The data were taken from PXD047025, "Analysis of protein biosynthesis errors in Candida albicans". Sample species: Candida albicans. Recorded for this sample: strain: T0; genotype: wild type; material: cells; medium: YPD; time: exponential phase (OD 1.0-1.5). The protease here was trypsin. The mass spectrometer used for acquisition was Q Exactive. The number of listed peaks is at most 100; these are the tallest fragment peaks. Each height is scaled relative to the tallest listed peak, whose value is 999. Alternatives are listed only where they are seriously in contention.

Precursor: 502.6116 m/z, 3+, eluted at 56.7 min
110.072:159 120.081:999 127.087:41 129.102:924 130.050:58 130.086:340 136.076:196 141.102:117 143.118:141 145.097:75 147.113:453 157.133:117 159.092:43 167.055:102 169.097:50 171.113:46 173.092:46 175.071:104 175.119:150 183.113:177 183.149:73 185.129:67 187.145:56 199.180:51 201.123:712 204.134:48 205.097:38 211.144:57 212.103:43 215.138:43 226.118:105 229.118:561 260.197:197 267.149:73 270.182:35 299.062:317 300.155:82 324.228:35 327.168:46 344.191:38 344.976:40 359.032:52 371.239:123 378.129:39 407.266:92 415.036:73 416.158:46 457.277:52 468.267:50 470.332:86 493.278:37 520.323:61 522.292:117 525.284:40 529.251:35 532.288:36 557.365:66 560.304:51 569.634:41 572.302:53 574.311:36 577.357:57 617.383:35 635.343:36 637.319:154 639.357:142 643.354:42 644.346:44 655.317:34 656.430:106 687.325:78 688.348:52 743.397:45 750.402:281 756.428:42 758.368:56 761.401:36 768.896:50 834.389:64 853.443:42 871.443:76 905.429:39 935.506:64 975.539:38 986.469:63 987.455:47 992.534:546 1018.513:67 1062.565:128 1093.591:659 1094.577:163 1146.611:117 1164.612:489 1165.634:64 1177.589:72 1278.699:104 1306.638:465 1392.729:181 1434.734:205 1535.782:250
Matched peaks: 147.113: y1+, 260.197: y2+, 407.266: y3+, 204.134: y3++, 522.292: y4+, 637.319: y5+, 750.402: y6+, 935.506: y7+, 468.267: y7++, 992.534: y8+, 1093.591: y9+, 1164.612: y10+, 639.357: y11++, 1392.729: y12+, 229.118: b2+, 756.428: b7+, 129.102: y1-H2O+, 130.086: y1-NH3+, 1146.611: y10-H2O+, 574.311: y10-NH3++, 688.348: y12-NH3++, 201.123: a2+, 145.097: internal AT-CO, 157.133: internal LA-CO, 173.092: internal AT, 185.129: internal LA, 300.155: internal DLA, 344.191: internal TGK[Carbamidomethyl], 378.129: internal DDF, 457.277: internal TGK[Carbamidomethyl]I, 120.081: immonium F
Ranked matches:
1. IDLATGK[Carbamidomethyl]IDDFIK, 90%
PTMs: carbamidomethylation on K7
Elemental formula: C68H112N16O22
Matched intensity: 58%
Bonds covered: 12 of 12
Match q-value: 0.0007
Measured neutral mass: 1504.813 Da
Stretches of unproven order: none